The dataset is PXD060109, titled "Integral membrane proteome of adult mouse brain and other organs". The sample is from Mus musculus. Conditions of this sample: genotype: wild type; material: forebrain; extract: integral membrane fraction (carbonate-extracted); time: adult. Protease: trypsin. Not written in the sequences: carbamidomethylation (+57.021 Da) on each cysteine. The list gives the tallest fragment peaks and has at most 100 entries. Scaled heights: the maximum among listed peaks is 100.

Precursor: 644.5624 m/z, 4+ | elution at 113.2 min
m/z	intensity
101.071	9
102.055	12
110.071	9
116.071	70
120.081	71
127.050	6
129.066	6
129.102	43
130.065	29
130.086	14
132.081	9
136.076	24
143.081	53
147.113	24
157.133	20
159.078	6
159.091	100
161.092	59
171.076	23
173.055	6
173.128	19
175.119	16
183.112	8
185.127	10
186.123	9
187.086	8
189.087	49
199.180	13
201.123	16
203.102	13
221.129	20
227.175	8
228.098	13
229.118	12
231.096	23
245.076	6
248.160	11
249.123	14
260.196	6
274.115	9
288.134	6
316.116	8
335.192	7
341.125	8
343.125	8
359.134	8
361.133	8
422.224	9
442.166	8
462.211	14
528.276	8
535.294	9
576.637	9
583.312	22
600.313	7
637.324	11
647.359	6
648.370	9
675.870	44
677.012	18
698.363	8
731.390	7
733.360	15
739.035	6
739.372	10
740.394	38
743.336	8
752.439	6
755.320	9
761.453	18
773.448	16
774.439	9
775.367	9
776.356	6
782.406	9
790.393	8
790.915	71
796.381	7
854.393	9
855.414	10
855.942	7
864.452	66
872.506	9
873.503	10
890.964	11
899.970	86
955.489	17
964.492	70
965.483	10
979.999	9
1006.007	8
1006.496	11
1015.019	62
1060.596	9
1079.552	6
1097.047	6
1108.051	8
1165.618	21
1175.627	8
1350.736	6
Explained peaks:
* 147.113 = y1
* 248.160 = y2
* 335.192 = y3
* 422.224 = y4
* 698.363 = y6
* 1165.618 = y10
* 583.312 = y10++
* 647.359 = y11++
* 1350.736 = y12
* 675.870 = y12++
* 740.394 = y13++
* 790.915 = y14++
* 864.452 = y15++
* 576.637 = y15+++
* 899.970 = y16++
* 600.313 = y16+++
* 964.492 = y17++
* 1015.019 = y18++
* 677.012 = y18+++
* 1108.051 = y19++
* 739.035 = y19+++
* 796.381 = y21+++
* 189.087 = b2
* 361.133 = b4
* 129.102 = y1-H2O
* 130.086 = y1-NH3
* 116.071 = y2-NH3++
* 203.102 = y4-NH3++
* 731.390 = y13-H2O++
* 782.406 = y14-NH3++
* 855.942 = y15-NH3++
* 890.964 = y16-H2O++
* 955.489 = y17-H2O++
* 1006.007 = y18-H2O++
* 1006.496 = y18-NH3++
* 171.076 = b2-H2O
* 228.098 = b3-H2O
* 343.125 = b4-H2O
* 161.092 = a2
* 173.055 = int. GD
* 173.128 = int. LS-CO
* 183.112 = int. LS-H2O
* 186.123 = int. GK
* 201.123 = int. LS
* 221.129 = int. FT-CO
* 231.096 = int. TE
* 249.123 = int. FT
* 288.134 = int. WT
* 359.134 = int. GDW
* 102.055 = imm(E)
* 120.081 = imm(F)
* 136.076 = imm(Y)
* 159.091 = imm(W)
* 739.372 = y19+++ isotope
Peptide: STGDWTEAFTEGKPVRDYLSSTK
ID confidence: confident, 99%
PTMs: none | Formula: C113H171N29O40 | Calculated mass: 2574.2238 Da | Precursor error: -1.3 ppm | Intensity explained: 73% | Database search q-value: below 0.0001 | From protein: Reticulon-3 (Rtn3, Q9ES97) | Protein positions: 387-409 | Precursor neutral mass: 2574.220 Da | Stretches of unproven order: S1-T2, G3-D4, P14-D17, Y18-L19